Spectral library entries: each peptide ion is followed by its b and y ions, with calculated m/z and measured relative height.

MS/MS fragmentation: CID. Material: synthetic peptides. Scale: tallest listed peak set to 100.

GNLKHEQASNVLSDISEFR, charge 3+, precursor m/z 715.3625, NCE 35
226.119; 2% [y3^2]
275.658; 2% [b5^2]
285.156; 3% [b3]
322.187; 12% [y2]
326.177; 1% [y5^2]
340.180; 3% [b6^2]
383.690; 2% [y6^2]
404.209; 3% [b7^2]
427.206; 1% [y7^2]
451.230; 7% [y3]
483.748; 12% [y8^2]
533.282; 6% [y9^2]
538.262; 31% [y4]
540.265; 15% [b10^2]
550.310; 5% [b5]
590.304; 99% [y10^2]
633.820; 11% [y11^2]
646.341; 83% [b12^2]
651.346; 26% [y5]
669.338; 7% [y12^2]
679.352; 13% [b6]
689.857; 34% [b13^2]
733.368; 6% [y13^2]
747.371; 26% [b14^2]
766.373; 31% [y6]
797.889; 3% [y14^2]
803.913; 31% [b15^2]
807.411; 6% [b7]
847.429; 9% [b16^2]
853.405; 100% [y7]
866.418; 6% [y15^2]
878.448; 10% [b8]
911.950; 12% [b17^2]
930.466; 8% [y16^2]
965.480; 12% [b9]
966.489; 86% [y8]
985.484; 16% [b18^2]
987.008; 4% [y17^2]
1065.557; 11% [y9]
1079.523; 3% [b10]
1178.591; 3% [b11]
1179.600; 7% [y10]
1266.632; 4% [y11]

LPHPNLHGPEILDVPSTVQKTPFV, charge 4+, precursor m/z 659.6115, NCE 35
265.155; 2% [y2]
360.208; 7% [y6^2]
362.207; 20% [y3]
409.742; 7% [y7^2]
460.266; 5% [y8^2]
463.255; 7% [y4]
511.612; 2% [b14^3]
543.963; 18% [b15^3]
552.308; 27% [y10^2]
572.974; 5% [b16^3]
591.350; 27% [y5]
601.843; 2% [y11^2]
603.325; 43% [b11^2]
606.656; 9% [b17^3]
639.679; 32% [b18^3]
682.365; 14% [b19^3]
717.380; 23% [b13^2]
719.409; 100% [y6]
725.064; 7% [b20^3]
758.746; 100% [b21^3]
766.915; 93% [b14^2]
791.097; 7% [b22^3]
809.442; 2% [b7]
818.477; 11% [y7]
840.120; 100% [b23^3]
841.452; 82% [y23^3]
858.957; 14% [b16^2]
909.481; 41% [b17^2]
959.015; 14% [b18^2]
1023.044; 7% [b19^2]
1137.616; 5% [b21^2]

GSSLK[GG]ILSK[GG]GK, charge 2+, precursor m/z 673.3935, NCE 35
204.134; 6% [y2]
345.177; 3% [b4]
446.272; 27% [y3]
501.309; 27% [y7^2]
533.304; 97% [y4]
557.851; 26% [y8^2]
571.830; 1% [b9^2]
587.315; 40% [b5]
600.341; 2% [b10^2]
601.367; 25% [y9^2]
644.883; 23% [y10^2]
646.388; 96% [y5]
700.399; 31% [b6]
759.472; 100% [y6]
813.483; 52% [b7]
900.515; 15% [b8]
1001.610; 32% [y7]
1114.694; 3% [y8]
1142.653; 24% [b9]
1199.674; 9% [b10]

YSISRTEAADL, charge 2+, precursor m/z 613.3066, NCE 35
247.129; 20% [y2]
251.103; 5% [b2]
318.166; 4% [y3]
354.687; 2% [b6^2]
388.201; 1% [y7^2]
389.203; 7% [y4]
419.209; 1% [b7^2]
451.219; 2% [b4]
454.727; 5% [b8^2]
488.259; 9% [y9^2]
490.246; 7% [b9^2]
518.246; 4% [y5]
531.775; 3% [y10^2]
547.759; 100% [b10^2]
607.320; 3% [b5]
708.367; 11% [b6]
775.394; 5% [y7]
837.410; 28% [b7]
862.427; 16% [y8]
908.447; 23% [b8]
975.511; 11% [y9]
979.484; 51% [b9]
1062.543; 3% [y10]
1094.511; 8% [b10]

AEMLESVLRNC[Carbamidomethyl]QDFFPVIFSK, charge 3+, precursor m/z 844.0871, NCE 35
332.127; 8% [b3]
345.713; 2% [y6^2]
381.213; 17% [y3]
419.247; 3% [y7^2]
445.212; 7% [b4]
492.781; 1% [y8^2]
494.297; 11% [y4]
515.273; 4% [b9^2]
550.295; 2% [y9^2]
572.295; 4% [b10^2]
574.254; 11% [b5]
593.366; 3% [y5]
614.324; 5% [y10^2]
652.310; 13% [b11^2]
661.286; 10% [b6]
690.419; 77% [y6]
694.339; 18% [y11^2]
716.340; 19% [b12^2]
751.361; 46% [y12^2]
760.355; 13% [b7]
773.853; 42% [b13^2]
829.411; 95% [y13^2]
837.487; 27% [y7]
873.439; 11% [b8]
885.953; 100% [y14^2]
920.921; 51% [b15^2]
935.488; 29% [y15^2]
969.448; 4% [b16^2]
979.004; 82% [y16^2]
984.555; 31% [y8]
1018.982; 5% [b17^2]
1029.540; 35% [b9]
1043.525; 78% [y17^2]
1075.524; 29% [b18^2]
1099.582; 49% [y9]
1143.583; 16% [b10]
1149.058; 25% [b19^2]
1165.587; 34% [y19^2]
1192.574; 4% [b20^2]
1227.641; 11% [y10]
1230.109; 3% [y20^2]
1303.613; 5% [b11]
1501.714; 3% [y12]
1546.699; 1% [b13]
1693.767; 1% [b14]
1840.836; 3% [b15]

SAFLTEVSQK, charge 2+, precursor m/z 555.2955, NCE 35
159.076; 1% [b2]
275.171; 4% [y2]
306.145; 35% [b3]
362.203; 52% [y3]
402.727; 1% [y7^2]
419.229; 33% [b4]
461.272; 19% [y4]
476.261; 91% [y8^2]
511.779; 3% [y9^2]
520.277; 17% [b5]
590.314; 36% [y5]
649.319; 11% [b6]
691.362; 100% [y6]
748.388; 35% [b7]
804.446; 45% [y7]
835.420; 8% [b8]
951.515; 37% [y8]
963.478; 17% [b9]

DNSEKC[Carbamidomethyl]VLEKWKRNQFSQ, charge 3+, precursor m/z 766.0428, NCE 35
230.077; 5% [b2]
234.108; 3% [y2]
381.177; 3% [y3]
446.152; 3% [b4]
473.719; 5% [b8^2]
538.240; 5% [b9^2]
547.281; 21% [y8^2]
574.247; 3% [b5]
602.287; 16% [b10^2]
611.328; 61% [y9^2]
623.278; 8% [y5]
675.849; 11% [y10^2]
695.327; 8% [b11^2]
732.391; 18% [y11^2]
734.277; 29% [b6]
759.375; 8% [b12^2]
779.379; 32% [y6]
781.926; 13% [y12^2]
833.346; 8% [b7]
837.425; 11% [b13^2]
861.941; 100% [y13^2]
894.446; 11% [b14^2]
907.474; 29% [y7]
925.988; 97% [y14^2]
946.430; 11% [b8]
958.476; 21% [b15^2]
990.510; 45% [y15^2]
1032.010; 26% [b16^2]
1034.026; 71% [y16^2]
1075.472; 92% [b9]
1093.554; 29% [y8]
1203.567; 11% [b10]
1221.649; 5% [y9]

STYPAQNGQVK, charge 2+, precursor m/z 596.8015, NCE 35
246.181; 1% [y2]
352.150; 4% [b3]
421.230; 49% [y8^2]
431.261; 3% [y4]
502.762; 100% [y9^2]
520.240; 1% [b5]
545.304; 5% [y5]
648.299; 1% [b6]
673.363; 4% [y6]
744.400; 5% [y7]
841.453; 86% [y8]
1004.516; 5% [y9]
1046.490; 3% [b10]

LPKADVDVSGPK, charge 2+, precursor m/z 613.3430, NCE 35
211.144; 2% [b2]
339.239; 4% [b3]
388.219; 2% [y4]
410.276; 5% [b4]
487.287; 9% [y5]
508.275; 100% [y10^2]
525.303; 3% [b5]
556.801; 77% [y11^2]
602.314; 4% [y6]
624.372; 1% [b6]
701.383; 8% [y7]
739.398; 6% [b7]
816.410; 18% [y8]
838.467; 1% [b8]
887.447; 36% [y9]
925.499; 1% [b9]
1015.542; 13% [y10]
1112.595; 1% [y11]

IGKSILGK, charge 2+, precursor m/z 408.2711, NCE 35
147.113; 12% [y1]
171.113; 11% [b2]
204.134; 18% [y2]
259.171; 2% [y5^2]
299.208; 11% [b3]
306.708; 5% [b6^2]
317.218; 16% [y3]
323.218; 41% [y6^2]
335.218; 4% [b7^2]
351.729; 72% [y7^2]
386.240; 32% [b4]
430.302; 8% [y4]
499.324; 15% [b5]
517.334; 100% [y5]
612.408; 26% [b6]
645.429; 24% [y6]
669.429; 18% [b7]
702.451; 75% [y7]

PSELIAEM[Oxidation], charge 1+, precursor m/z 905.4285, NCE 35
295.096; 3% [y2]
314.135; 17% [b3]
366.133; 9% [y3]
427.219; 63% [b4]
479.217; 17% [y4]
540.303; 76% [b5]
592.301; 8% [y5]
611.340; 52% [b6]
721.344; 4% [y6]
740.383; 100% [b7]
808.376; 1% [y7]

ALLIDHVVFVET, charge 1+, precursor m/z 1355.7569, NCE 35
663.382; 11% [b6]
762.451; 46% [b7]
830.441; 4% [y7]
861.519; 45% [b8]
945.468; 2% [y8]
1008.588; 60% [b9]
1107.656; 100% [b10]
1171.636; 2% [y10]
1236.699; 81% [b11]

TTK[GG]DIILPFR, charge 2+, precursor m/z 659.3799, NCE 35
322.187; 2% [y2]
419.240; 100% [y3]
445.241; 11% [b3]
532.324; 63% [y4]
558.332; 27% [y8^2]
560.267; 6% [b4]
572.324; 2% [b9^2]
608.856; 6% [y9^2]
645.408; 33% [y5]
673.352; 12% [b5]
758.492; 15% [y6]
786.436; 31% [b6]
873.519; 25% [y7]
899.520; 53% [b7]
1115.657; 4% [y8]
1143.641; 2% [b9]